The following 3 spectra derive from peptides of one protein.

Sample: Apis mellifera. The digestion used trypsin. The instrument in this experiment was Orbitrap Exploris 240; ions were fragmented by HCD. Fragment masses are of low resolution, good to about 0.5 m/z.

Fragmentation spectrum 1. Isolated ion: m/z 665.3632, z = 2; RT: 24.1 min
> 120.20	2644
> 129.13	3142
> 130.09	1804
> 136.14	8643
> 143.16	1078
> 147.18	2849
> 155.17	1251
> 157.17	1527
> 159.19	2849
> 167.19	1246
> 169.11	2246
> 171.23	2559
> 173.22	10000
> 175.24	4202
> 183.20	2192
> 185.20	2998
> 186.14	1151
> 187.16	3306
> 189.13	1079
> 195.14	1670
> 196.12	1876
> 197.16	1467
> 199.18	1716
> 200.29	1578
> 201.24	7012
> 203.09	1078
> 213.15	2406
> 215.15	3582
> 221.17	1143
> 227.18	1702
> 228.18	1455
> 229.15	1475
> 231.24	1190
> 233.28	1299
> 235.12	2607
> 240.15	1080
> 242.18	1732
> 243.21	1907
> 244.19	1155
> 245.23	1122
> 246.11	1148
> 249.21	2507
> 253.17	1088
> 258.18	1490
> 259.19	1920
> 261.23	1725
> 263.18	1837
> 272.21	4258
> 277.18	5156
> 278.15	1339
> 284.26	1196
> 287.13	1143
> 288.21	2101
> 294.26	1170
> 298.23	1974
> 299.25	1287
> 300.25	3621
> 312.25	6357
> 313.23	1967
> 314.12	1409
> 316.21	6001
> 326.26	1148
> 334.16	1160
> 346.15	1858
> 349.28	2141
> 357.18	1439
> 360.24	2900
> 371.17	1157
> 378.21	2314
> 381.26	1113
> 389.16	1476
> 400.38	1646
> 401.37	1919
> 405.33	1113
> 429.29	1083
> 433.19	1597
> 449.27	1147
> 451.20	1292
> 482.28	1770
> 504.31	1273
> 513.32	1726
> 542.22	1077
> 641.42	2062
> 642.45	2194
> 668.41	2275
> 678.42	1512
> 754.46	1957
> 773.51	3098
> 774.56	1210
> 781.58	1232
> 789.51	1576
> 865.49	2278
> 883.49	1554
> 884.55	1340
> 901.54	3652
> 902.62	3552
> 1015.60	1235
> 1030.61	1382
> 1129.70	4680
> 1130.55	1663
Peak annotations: 175.24: y1 | 272.21: y2 | 400.38: y3 | 513.32: y4 | 642.45: y5 | 773.51: y6 | 901.54: y7 | 1129.70: y9 | 201.24: b2 | 316.21: b3 | 429.29: b4 | 157.17: y1-H2O | 183.20: b2-H2O | 298.23: b3-H2O | 173.22: a2 | 288.21: a3 | 774.56: y6+i | 1130.55: y9+i
Suggested sequence: TVDIQMEIKPR
Conf.: 99%
Competing matches: nothing close

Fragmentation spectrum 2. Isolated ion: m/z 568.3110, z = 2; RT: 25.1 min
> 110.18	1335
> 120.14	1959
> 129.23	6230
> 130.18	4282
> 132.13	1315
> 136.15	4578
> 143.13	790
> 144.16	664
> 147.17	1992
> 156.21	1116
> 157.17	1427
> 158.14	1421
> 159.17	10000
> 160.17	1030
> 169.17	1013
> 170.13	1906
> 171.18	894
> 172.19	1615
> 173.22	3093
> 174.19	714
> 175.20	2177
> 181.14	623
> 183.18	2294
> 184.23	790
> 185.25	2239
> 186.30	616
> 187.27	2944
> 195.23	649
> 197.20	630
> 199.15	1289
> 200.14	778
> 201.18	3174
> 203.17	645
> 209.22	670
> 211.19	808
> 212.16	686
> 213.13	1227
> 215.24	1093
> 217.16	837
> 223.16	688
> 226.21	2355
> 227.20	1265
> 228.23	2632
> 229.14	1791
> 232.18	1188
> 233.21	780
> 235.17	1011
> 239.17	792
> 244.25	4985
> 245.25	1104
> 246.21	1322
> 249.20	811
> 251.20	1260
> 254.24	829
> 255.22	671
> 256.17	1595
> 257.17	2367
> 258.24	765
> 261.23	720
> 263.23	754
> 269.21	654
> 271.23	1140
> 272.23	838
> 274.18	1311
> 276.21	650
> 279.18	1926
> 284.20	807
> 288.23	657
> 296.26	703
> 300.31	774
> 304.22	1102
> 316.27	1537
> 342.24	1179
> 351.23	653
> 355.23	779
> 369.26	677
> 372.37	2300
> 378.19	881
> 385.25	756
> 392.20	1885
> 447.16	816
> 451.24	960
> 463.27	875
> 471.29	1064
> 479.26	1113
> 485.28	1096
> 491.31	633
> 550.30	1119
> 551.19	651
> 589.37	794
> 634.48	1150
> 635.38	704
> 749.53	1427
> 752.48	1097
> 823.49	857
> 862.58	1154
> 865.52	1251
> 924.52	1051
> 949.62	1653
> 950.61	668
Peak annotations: 147.17: y1 | 244.25: y2 | 372.37: y3 | 471.29: y4 | 634.48: y5 | 749.53: y6 | 862.58: y7 | 949.62: y8 | 274.18: b2 | 129.23: y1-H2O | 226.21: y2-H2O | 355.23: y3-NH3 | 256.17: b2-H2O | 369.26: b3-H2O | 246.21: a2 | 136.15: Y immonium | 950.61: y8+i
Suggested sequence: WSLDYVKPK
Conf.: 99%
Competing matches: nothing close

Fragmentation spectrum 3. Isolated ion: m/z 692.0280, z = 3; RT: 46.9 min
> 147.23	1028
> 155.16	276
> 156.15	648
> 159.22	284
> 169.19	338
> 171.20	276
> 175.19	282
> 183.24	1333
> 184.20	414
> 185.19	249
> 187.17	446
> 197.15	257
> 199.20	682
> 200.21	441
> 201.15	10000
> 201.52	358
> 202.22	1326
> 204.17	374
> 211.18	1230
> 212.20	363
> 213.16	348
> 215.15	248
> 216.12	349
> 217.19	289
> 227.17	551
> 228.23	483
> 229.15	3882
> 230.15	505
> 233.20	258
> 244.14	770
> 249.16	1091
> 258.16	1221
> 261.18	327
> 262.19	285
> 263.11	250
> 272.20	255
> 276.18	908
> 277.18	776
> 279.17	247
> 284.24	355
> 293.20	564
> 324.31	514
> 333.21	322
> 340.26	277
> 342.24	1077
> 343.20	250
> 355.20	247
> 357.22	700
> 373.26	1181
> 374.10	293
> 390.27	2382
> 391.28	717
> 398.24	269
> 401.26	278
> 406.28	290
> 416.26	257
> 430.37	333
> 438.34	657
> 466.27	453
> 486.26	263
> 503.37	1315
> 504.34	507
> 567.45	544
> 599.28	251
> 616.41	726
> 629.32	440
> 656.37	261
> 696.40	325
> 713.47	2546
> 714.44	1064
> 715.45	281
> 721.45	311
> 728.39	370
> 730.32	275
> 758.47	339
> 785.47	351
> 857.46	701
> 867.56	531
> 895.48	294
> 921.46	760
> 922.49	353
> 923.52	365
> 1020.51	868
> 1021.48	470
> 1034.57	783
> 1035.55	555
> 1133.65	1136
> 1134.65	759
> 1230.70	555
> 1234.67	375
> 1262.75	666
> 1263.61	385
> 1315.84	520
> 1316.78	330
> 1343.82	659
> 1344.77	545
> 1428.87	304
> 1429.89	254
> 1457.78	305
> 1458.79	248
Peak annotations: 147.23: y1 | 276.18: y2 | 390.27: y3 | 503.37: y4 | 713.47: y6 | 785.47: y13(2+) | 229.15: b2 | 342.24: b3 | 1133.65: b9 | 567.45: b9(2+) | 1262.75: b10 | 258.16: y2-H2O | 373.26: y3-NH3 | 486.26: y4-NH3 | 696.40: y6-NH3 | 211.18: b2-H2O | 201.15: a2 | 374.10: y3-NH3+i | 391.28: y3+i | 504.34: y4+i | 714.44: y6+i | 1134.65: b9+i | 1263.61: b10+i
Suggested sequence: DILYEIDRDEVPLINEK
Conf.: 99%
Competing matches: nothing close

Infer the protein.
Laminin subunit alpha (LOC412663, A0A7M7MR84).